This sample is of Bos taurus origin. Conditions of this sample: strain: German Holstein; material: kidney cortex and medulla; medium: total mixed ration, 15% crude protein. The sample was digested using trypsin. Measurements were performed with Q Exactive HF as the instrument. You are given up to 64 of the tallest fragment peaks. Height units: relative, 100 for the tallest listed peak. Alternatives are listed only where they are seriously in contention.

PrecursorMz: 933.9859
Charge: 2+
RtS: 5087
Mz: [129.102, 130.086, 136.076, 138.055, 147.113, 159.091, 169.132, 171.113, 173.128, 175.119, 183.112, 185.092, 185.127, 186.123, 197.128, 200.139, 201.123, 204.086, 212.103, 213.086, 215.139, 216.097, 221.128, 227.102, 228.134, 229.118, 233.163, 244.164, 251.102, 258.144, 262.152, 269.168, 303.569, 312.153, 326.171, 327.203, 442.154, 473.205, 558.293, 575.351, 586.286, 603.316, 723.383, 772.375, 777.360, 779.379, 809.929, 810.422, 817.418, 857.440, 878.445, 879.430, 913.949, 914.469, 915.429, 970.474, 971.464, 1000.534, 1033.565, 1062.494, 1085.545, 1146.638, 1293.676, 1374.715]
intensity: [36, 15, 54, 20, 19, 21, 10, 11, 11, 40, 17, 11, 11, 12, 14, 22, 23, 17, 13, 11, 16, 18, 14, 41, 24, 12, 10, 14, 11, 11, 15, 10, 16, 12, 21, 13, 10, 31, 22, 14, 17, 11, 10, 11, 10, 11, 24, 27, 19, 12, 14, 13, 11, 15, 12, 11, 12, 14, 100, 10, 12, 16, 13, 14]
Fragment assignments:
* 175.119 = y1
* 221.128 = a2
* 262.152 = y2
* 326.171 = internal PEV
* 473.205 = internal PEVM[Oxidation]
* 575.351 = y5
* 586.286 = internal PEVM[Oxidation]I
* 809.929 = y14++
* 1033.565 = y9
* 1146.638 = y10
* 1293.676 = y11
Leading candidate: TFPEVM[Oxidation]IPVFDILSSR (highly likely)
Intensity explained: 27% | Backbone bonds with an ion: 7 of 15 | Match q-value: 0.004 | Organism: Bos taurus | Precursor neutral mass: 1865.957 Da